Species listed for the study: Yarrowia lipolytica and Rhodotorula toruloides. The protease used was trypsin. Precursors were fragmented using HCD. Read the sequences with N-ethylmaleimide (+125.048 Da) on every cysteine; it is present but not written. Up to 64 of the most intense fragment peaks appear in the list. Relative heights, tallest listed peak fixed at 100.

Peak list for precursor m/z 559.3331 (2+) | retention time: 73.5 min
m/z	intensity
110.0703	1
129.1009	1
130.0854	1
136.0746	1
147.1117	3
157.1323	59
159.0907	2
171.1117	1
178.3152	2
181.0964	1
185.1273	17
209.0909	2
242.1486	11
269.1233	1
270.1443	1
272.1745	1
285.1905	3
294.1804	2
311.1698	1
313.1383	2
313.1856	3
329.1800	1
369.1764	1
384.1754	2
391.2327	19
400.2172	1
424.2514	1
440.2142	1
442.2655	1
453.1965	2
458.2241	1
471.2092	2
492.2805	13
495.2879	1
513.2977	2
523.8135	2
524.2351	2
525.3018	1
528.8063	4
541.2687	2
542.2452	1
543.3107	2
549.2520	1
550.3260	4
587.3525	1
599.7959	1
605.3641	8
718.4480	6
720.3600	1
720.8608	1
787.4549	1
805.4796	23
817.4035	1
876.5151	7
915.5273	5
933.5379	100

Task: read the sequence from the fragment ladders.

Precursor m/z 559.3331, charge 2+, neutral mass 1116.652 Da.

Reading the y ions from the C-terminus, with water plus a proton (19.018) as the start:
y1 147.1117: +128.0939 = K
y2 294.1804: +147.0687 = F
y3 391.2327: +97.0523 = P
y4 492.2805: +101.0478 = T
y5 605.3641: +113.0836 = L/I
y6 718.4480: +113.0839 = L/I
y7 805.4796: +87.0316 = S
y8 876.5151: +71.0355 = A
y9 933.5379: +57.0228 = G
Spacing between the final y ion and MH+: 184.12 = possibly A + L/I (order not shown)

The b series goes from the N-terminus, and its starting value is a proton (1.007):
b2 185.1273: +184.1200 = possibly A + L/I (order not shown)
b3 242.1486: +57.0213 = G
b4 313.1856: +71.0370 = A
b5 400.2172: +87.0316 = S
b6 513.2977: +113.0805 = L/I

These steps get as far as (184.1200 Da)GASLLTPFK, leaving the gaps open. L = Leu or Ile.

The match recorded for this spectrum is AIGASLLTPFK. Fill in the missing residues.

The gap of 184.1200 is AI, calculated 184.121.
Calculated mass 1116.654 Da; observed 1116.652 Da.

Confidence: very high, 99%
Ion assignments: y1-H2O+ 129.10 | y1-NH3+ 130.09 | y1+ 147.11 | a2+ 157.13 | internal-IG 171.11 | b2+ 185.13 | b3+ 242.15 | a4+ 285.19 | y2+ 294.18 | b4+ 313.19 | internal-IGAS 329.18 | y3+ 391.23 | b5+ 400.22 | y4+ 492.28 | b6-H2O+ 495.29 | b6+ 513.30 | y10++ 523.81 | p-H2O++ 550.33 | y5-H2O+ 587.35 | y5+ 605.36 | y6+ 718.45 | y7+ 805.48 | y8+ 876.52 | y9-H2O+ 915.53 | y9+ 933.54